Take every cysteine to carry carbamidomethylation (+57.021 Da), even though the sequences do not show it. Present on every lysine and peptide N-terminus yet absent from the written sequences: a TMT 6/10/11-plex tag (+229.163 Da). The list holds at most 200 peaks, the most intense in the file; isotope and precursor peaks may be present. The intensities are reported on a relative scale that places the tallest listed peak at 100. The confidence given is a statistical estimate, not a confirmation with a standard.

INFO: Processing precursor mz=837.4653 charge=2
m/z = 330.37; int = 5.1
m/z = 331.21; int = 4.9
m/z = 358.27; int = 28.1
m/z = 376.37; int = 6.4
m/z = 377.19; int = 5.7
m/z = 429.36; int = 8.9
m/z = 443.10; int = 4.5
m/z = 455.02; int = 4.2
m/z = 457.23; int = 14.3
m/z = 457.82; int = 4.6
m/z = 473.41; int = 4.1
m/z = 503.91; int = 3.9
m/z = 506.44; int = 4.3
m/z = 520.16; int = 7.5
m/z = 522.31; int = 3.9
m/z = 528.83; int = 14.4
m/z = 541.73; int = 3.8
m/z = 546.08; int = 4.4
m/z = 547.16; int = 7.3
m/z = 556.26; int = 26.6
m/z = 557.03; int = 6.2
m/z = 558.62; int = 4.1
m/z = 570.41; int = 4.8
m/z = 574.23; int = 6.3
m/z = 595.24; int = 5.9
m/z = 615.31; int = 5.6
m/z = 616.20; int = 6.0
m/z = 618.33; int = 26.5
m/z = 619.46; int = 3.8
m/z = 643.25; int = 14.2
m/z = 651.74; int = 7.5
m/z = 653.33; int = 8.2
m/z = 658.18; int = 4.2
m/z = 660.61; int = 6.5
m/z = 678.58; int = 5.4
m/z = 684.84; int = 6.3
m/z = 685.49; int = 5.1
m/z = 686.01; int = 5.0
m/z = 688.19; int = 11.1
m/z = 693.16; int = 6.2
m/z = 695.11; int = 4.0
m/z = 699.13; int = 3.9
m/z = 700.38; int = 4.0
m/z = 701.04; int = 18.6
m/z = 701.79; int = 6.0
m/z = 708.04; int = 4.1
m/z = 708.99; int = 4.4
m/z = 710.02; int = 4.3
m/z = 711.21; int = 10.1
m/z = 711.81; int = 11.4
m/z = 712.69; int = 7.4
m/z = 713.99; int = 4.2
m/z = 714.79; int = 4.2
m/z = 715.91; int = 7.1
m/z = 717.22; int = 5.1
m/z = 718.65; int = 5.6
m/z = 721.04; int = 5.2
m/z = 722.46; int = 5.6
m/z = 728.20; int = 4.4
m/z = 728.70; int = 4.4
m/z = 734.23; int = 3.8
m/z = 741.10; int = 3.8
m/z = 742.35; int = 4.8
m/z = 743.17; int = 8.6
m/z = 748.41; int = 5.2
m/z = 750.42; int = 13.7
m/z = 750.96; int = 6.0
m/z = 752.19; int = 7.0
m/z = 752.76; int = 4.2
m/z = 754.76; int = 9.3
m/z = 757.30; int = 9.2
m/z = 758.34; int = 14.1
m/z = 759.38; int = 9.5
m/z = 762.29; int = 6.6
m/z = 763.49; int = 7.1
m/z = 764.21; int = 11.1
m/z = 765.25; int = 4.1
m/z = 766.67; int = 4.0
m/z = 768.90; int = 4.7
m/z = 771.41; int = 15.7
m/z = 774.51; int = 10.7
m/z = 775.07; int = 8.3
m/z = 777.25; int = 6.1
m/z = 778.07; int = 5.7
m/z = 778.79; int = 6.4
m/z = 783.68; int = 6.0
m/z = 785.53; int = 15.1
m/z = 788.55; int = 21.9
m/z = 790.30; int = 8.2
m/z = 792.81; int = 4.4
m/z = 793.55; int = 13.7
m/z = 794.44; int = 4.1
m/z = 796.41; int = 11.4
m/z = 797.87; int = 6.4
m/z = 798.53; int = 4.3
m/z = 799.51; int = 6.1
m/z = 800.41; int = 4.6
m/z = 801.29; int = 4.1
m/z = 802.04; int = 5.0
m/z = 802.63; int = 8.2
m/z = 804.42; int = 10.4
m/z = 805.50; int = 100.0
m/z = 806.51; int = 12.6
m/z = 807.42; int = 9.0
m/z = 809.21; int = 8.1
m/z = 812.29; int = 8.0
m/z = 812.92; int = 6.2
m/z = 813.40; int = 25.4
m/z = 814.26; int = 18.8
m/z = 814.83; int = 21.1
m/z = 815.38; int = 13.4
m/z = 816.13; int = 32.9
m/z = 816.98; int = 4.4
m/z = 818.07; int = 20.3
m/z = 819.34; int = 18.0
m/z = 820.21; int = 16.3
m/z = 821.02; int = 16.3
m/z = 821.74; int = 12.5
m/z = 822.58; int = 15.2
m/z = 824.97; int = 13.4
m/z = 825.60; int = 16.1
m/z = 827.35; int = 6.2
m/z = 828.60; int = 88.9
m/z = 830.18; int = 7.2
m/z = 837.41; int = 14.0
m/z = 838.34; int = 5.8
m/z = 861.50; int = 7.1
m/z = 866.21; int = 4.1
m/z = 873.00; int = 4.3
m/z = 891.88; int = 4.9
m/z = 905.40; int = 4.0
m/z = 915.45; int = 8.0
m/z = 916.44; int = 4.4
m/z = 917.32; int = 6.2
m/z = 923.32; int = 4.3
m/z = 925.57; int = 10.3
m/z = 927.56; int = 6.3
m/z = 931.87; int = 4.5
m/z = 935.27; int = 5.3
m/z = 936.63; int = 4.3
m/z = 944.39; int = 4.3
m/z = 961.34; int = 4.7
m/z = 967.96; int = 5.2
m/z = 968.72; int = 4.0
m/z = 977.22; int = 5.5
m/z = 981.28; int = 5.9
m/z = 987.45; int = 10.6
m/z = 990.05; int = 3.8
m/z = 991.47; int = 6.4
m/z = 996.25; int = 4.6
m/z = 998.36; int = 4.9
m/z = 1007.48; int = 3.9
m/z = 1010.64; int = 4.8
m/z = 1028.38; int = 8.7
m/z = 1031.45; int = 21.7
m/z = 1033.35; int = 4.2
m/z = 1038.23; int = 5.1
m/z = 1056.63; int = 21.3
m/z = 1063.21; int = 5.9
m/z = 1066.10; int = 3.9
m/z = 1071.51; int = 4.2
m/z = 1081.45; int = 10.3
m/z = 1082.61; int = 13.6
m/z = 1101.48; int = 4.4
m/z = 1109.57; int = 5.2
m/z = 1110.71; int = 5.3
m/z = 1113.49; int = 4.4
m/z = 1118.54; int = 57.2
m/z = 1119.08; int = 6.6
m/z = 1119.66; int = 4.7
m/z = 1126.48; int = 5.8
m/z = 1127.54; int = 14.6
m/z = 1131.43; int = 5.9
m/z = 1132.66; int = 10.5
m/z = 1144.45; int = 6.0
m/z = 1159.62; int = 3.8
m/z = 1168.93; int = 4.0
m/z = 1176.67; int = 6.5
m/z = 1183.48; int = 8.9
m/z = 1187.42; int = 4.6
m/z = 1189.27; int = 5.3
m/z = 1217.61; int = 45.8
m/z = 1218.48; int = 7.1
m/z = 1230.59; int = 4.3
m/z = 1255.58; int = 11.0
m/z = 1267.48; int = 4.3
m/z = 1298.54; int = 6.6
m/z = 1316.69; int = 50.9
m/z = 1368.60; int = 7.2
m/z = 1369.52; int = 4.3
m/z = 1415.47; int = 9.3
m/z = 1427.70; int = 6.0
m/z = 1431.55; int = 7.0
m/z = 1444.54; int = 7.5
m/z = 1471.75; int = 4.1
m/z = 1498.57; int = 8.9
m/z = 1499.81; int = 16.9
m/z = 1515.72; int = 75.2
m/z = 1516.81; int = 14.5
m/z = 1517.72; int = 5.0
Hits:
#1 QVVSGLNEAQLMR (99%)
PTMs: only the fixed ones
Theoretical neutral mass: 1672.9133 Da
Precursor mass error: +1.6 ppm
Intensity explained: 27%
Cleavages seen: 11 of 12
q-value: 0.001
From protein: Putative glutamate--cysteine ligase 2 (ybdK, Q8XBX1)
Taxon: Escherichia coli
Peak annotations: 358.27 b1+; 429.36 a2+; 457.23 b2+; 556.26 b3+; 618.33 y5+; 619.46 y5+ isotope; 643.25 b4+; 700.38 b5+; 785.53 a6+; 796.41 b6-NH3+; 813.40 b6+; 828.60 precursor-H2O++; 861.50 y7+; 927.56 b7+; 1031.45 y9+; 1056.63 b8+; 1101.48 y10-NH3+; 1109.57 b9-H2O+; 1118.54 y10+; 1127.54 b9+; 1217.61 y11+; 1218.48 y11+ isotope; 1255.58 b10+; 1316.69 y12+; 1499.81 b12+

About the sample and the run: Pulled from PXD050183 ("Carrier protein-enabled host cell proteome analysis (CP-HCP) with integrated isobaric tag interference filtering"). Sample species: Escherichia coli. Sample details: strain: DH5-alpha; material: cell lysate digest; medium: LB broth. The enzyme used for digestion was trypsin. MS/MS on Orbitrap Fusion, fragmentation by CID. MS2 resolution: low (0.5 m/z tolerance).